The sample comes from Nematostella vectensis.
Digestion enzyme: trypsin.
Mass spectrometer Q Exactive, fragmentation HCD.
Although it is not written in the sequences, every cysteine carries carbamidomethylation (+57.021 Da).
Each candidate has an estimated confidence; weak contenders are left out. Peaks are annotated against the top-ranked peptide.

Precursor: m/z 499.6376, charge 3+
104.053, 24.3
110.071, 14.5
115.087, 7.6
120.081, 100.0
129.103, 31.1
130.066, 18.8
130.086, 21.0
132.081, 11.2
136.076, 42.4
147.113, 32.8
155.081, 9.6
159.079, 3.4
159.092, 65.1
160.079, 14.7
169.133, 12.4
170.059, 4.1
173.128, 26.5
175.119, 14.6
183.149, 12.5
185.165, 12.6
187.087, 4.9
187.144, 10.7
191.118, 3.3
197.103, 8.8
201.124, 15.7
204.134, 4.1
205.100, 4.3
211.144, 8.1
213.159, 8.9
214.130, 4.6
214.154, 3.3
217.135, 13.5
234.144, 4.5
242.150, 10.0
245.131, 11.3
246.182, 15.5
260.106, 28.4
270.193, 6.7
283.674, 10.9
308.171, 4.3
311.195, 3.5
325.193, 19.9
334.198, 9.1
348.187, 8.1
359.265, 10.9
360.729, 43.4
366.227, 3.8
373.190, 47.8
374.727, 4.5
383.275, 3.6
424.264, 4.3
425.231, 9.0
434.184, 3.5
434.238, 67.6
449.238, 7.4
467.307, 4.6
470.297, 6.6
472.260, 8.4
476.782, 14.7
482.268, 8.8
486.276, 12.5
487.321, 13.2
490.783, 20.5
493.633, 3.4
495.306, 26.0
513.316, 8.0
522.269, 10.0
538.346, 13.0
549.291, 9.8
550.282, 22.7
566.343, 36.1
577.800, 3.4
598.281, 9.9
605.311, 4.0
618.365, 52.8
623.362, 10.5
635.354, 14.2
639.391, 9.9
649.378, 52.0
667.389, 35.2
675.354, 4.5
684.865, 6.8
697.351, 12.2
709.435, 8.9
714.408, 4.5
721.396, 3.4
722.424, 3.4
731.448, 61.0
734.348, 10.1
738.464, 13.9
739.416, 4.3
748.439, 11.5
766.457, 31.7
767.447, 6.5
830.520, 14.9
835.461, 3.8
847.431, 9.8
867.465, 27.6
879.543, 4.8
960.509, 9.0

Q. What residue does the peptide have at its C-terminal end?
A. Lysine (K).

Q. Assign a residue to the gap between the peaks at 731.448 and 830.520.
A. Here the gap is 99.072, a match for valine (V) with its residue mass of 99.068.

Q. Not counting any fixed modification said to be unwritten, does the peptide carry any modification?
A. None to report.

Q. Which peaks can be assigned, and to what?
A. 147.11 y1, 246.18 y2, 359.27 y3, 487.32 y4, 618.37 y5, 731.45 y6, 366.23 y6²⁺, 830.52 y7, 214.13 b2, 424.26 b4, 495.31 b5, 566.34 b6, 283.67 b6²⁺, 667.39 b7, 334.20 b7²⁺, 766.46 b8, 879.54 b9, 129.10 y1-H2O, 130.09 y1-NH3, 470.30 y4-NH3, 197.10 b2-NH3, 649.38 b7-H2O, 325.19 b7-H2O²⁺, 748.44 b8-H2O, 374.73 b8-H2O²⁺, 467.31 a5, 538.35 a6, 639.39 a7, 738.46 a8, 493.63 parent-H2O³⁺, 373.19 int(LMQ), 472.26 int(VLMQ), 486.28 int(LMQI), 104.05 immonium M

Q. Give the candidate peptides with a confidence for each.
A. GRPLAATVLMQIVK
Confidence in the match: 99%

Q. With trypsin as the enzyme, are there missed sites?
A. Missed sites: 0.

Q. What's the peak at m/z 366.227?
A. That's y6²⁺ at m/z 366.227, in other words the last 6 residues (LMQIVK), charge 2+.